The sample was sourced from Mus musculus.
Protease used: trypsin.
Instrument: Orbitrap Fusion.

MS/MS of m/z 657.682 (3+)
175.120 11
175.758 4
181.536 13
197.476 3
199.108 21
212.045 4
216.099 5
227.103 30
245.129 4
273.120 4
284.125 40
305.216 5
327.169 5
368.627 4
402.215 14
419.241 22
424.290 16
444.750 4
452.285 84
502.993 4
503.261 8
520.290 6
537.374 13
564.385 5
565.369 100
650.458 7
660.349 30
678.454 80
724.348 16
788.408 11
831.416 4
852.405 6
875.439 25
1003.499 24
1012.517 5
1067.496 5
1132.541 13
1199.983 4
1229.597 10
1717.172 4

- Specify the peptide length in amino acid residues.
  15 residues in total.

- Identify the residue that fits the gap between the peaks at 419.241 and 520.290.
  The interval measures 101.049 and matches threonine (T), residue mass 101.048.

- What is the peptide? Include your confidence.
  (+304.21)-FILPEGASQGM(+15.99)TPFR
ID confidence: firm, 99%

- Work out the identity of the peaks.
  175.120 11 y1+
175.758 4 n/a
181.536 13 n/a
197.476 3 n/a
199.108 21 internal TP
212.045 4 n/a
216.099 5 internal SQ
227.103 30 internal PE
245.129 4 internal PF
273.120 4 internal SQG
284.125 40 internal PEG
305.216 5 cleaved tag
327.169 5 n/a
368.627 4 n/a
402.215 14 y3-NH3+
419.241 22 y3+
424.290 16 a1+
444.750 4 n/a
452.285 84 b1+
502.993 4 n/a
503.261 8 y4-NH3+
520.290 6 y4+
537.374 13 a2+
564.385 5 n/a
565.369 100 b2+
650.458 7 a3+
660.349 30 y6-CH4SO+
678.454 80 b3+
724.348 16 y6+
788.408 11 y7-CH4SO+
831.416 4 n/a
852.405 6 y7+
875.439 25 y8-CH4SO+
1003.499 24 y10-CH4SO+
1012.517 5 n/a
1067.496 5 y10+
1132.541 13 y11-CH4SO+
1199.983 4 n/a
1229.597 10 y12-CH4SO+
1717.172 4 n/a

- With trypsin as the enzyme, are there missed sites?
  None were missed.

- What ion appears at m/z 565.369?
  The ion observed at m/z 565.369 is b2+. It represents the first 2 residues (FI), charge 1+.

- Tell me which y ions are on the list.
  y1, y3, y4, y6, y7 and y10.